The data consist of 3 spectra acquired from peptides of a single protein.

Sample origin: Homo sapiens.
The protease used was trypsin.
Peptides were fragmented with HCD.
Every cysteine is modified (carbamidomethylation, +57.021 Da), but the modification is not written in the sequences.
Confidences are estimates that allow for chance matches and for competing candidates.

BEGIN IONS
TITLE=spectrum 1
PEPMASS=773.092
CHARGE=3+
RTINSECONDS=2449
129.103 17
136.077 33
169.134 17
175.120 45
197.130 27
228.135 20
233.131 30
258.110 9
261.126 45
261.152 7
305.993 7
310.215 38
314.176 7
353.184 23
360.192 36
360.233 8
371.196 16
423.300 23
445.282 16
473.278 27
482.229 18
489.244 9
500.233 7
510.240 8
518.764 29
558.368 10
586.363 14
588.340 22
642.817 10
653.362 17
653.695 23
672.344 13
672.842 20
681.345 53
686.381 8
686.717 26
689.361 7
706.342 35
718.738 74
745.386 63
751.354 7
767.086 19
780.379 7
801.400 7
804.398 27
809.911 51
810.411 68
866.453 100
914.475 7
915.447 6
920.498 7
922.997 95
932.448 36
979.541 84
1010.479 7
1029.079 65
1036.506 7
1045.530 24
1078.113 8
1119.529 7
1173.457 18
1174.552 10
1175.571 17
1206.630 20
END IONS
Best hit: YPVLLLEKPLDREHQSSHR
Chance of being right: 99%
Explained peaks:
mz,ion
175.120,y1+
751.354,y6+
1036.506,y8+
518.764,y8++
681.345,y11++
745.386,y12++
809.911,y13++
866.453,y14++
922.997,y15++
979.541,y16++
653.362,y16+++
1029.079,y17++
686.381,y17+++
718.738,y18+++
261.126,b2+
360.192,b3+
473.278,b4+
586.363,b5+
510.240,y8-NH3++
672.344,y11-H2O++
801.400,y13-NH3++
914.475,y15-NH3++
233.131,a2+
445.282,a4+
558.368,a5+
767.086,precursor-H2O+++
169.134,internal PV-CO
197.130,internal PV
310.215,internal PVL
423.300,internal PVLL
136.077,immonium Y
653.695,y16+++ isotope
672.842,y11-H2O++ isotope
810.411,y13++ isotope

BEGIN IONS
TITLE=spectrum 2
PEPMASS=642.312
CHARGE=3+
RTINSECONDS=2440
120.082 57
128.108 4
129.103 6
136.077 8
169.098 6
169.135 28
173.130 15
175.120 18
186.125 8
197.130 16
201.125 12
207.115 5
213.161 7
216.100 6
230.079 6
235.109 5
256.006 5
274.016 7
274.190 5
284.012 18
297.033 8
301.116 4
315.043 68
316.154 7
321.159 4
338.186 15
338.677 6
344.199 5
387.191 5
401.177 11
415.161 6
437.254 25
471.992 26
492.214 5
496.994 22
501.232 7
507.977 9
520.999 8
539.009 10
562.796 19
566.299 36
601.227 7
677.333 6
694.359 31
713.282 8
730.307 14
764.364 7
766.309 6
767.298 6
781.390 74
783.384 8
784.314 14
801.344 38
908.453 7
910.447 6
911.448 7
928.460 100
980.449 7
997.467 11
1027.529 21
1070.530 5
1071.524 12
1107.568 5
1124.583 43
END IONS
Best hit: VTDANDNAPVFSQEVYR
Chance of being right: 99%
Explained peaks:
mz,ion
175.120,y1+
338.186,y2+
437.254,y3+
566.299,y4+
694.359,y5+
781.390,y6+
928.460,y7+
1027.529,y8+
1124.583,y9+
562.796,y9++
201.125,b2+
316.154,b3+
387.191,b4+
501.232,b5+
730.307,b7+
801.344,b8+
997.467,b10+
321.159,y2-NH3+
677.333,y5-NH3+
338.677,y5-H2O++
764.364,y6-NH3+
910.447,y7-H2O+
713.282,b7-NH3+
784.314,b8-NH3+
980.449,b10-NH3+
173.130,a2+
169.098,internal AP
169.135,internal PV-CO
197.130,internal PV
207.115,internal FS-CO
216.100,internal SQ
230.079,internal ND
235.109,internal FS
301.116,internal DAN
344.199,internal PVF
415.161,internal ANDN
492.214,internal FSQE
120.082,immonium F
136.077,immonium Y

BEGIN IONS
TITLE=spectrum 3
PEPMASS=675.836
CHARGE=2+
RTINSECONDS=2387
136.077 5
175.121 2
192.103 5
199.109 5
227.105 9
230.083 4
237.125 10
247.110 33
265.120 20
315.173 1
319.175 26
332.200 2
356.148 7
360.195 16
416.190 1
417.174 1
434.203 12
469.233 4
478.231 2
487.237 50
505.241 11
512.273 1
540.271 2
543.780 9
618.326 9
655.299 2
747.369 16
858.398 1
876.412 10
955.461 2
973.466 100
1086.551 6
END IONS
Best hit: YTIPEELAN[Deamidated]GSR
Chance of being right: 99%
Explained peaks:
mz,ion
175.121,y1+
319.175,y3+
434.203,y4+
505.241,y5+
618.326,y6+
747.369,y7+
876.412,y8+
973.466,y9+
487.237,y9++
1086.551,y10+
543.780,y10++
265.120,b2+
416.190,y4-H2O+
417.174,y4-NH3+
858.398,y8-H2O+
955.461,y9-H2O+
478.231,y9-H2O++
247.110,b2-H2O+
360.195,b3-H2O+
237.125,a2+
199.109,internal PE-CO
227.105,internal PE
356.148,internal PEE
469.233,internal IPEE
540.271,internal PEELA
655.299,internal PEELAN[Deamidated]
136.077,immonium Y

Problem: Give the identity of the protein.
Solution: Protocadherin gamma-B1 (PCDHGB1, Q9Y5G3).

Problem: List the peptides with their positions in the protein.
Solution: YTIPEELANGSR (33-44), YPVLLLEKPLDREHQSSHR (188-206), VTDANDNAPVFSQEVYR (229-245).

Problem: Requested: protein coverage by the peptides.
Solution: They account for 48 of the protein's 927 residues (5%).